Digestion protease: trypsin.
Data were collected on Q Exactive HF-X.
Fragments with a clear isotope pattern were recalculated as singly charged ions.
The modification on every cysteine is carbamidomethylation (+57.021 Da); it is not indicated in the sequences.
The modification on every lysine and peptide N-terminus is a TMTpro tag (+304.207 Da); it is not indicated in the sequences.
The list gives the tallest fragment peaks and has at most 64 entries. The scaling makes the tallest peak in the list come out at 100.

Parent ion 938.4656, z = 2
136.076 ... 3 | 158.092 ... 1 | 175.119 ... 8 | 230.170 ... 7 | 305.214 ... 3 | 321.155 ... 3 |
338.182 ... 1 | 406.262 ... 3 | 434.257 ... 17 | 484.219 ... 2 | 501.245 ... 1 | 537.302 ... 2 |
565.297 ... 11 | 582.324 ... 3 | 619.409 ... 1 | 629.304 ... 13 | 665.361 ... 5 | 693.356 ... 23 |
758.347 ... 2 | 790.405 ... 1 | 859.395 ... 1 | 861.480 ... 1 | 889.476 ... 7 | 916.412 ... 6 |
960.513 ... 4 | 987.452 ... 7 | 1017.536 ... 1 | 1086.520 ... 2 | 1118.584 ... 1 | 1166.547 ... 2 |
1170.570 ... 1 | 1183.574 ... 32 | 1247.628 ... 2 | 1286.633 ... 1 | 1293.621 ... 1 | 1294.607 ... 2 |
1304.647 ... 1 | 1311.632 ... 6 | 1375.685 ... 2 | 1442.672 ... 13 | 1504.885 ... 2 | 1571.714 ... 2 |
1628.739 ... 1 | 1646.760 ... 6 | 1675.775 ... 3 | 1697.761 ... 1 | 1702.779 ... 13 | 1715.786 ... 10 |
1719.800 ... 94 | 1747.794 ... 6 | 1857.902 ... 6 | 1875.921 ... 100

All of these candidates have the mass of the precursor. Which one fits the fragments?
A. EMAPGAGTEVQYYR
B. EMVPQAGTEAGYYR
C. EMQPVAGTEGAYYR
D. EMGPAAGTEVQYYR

C, sequence EMQPVAGTEGAYYR. Matches among the b and y ions: 12 for A, 18 for B, 23 for C and 12 for D.

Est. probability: 99%
Fragment matches:
136.076,immonium Y
158.092,y1-NH3
175.119,y1
305.214,tag ion
321.155,y2-NH3
338.182,y2
406.262,a1
434.257,b1
484.219,y3-NH3
501.245,y3
537.302,a2
565.297,b2
629.304,y5
665.361,a3
693.356,b3
758.347,y6
790.405,b4
859.395,y7
861.480,a5
889.476,b5
916.412,y8
960.513,b6
987.452,y9
1017.536,b7
1086.520,y10
1118.584,b8
1166.547,y11-NH3
1183.574,y11
1247.628,b9
1286.633,b10-H2O
1293.621,y12-H2O
1294.607,y12-NH3
1304.647,b10
1311.632,y12
1375.685,b11
1442.672,y13
1875.921,precursor